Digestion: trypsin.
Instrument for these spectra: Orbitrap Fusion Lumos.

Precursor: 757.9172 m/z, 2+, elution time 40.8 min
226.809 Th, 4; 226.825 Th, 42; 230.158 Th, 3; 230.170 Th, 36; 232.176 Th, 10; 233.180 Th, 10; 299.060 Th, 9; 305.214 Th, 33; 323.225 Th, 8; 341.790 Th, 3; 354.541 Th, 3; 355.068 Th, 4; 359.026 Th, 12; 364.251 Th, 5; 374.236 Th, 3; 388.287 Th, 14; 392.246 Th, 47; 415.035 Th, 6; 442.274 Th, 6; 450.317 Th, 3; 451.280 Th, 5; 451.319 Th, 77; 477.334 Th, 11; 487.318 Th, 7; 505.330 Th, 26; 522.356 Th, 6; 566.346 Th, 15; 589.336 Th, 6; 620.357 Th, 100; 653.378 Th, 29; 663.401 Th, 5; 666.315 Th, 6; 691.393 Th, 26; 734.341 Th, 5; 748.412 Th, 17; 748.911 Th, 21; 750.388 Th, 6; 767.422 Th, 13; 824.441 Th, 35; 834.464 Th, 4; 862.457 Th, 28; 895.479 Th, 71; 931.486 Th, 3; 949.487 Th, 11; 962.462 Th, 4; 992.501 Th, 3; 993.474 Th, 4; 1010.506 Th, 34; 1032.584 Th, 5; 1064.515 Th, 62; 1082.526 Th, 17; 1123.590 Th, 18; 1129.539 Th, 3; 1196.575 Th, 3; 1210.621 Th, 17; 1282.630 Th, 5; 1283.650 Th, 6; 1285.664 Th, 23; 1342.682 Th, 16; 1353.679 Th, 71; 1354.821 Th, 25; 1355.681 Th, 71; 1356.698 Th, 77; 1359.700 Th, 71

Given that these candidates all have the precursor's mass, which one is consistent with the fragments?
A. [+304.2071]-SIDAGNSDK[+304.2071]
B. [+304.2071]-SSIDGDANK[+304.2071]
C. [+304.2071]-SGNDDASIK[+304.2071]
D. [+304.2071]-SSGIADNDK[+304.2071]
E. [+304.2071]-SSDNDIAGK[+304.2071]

The answer is A. The b and y ion matches total 16 for A, 4 for B, 4 for C, 6 for D and 4 for E.

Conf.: 99%
Identified fragments:
- 305.214: tag ion
- 364.251: a1
- 392.246: b1
- 451.319: y1
- 477.334: a2
- 487.318: b2-H2O
- 505.330: b2
- 566.346: y2
- 620.357: b3
- 653.378: y3
- 663.401: a4
- 691.393: b4
- 748.412: b5
- 748.911: parent-H2O++
- 750.388: y4-NH3
- 767.422: y4
- 824.441: y5
- 834.464: a6
- 862.457: b6
- 895.479: y6
- 931.486: b7-H2O
- 949.487: b7
- 992.501: y7-H2O
- 993.474: y7-NH3
- 1010.506: y7
- 1064.515: b8
- 1123.590: y8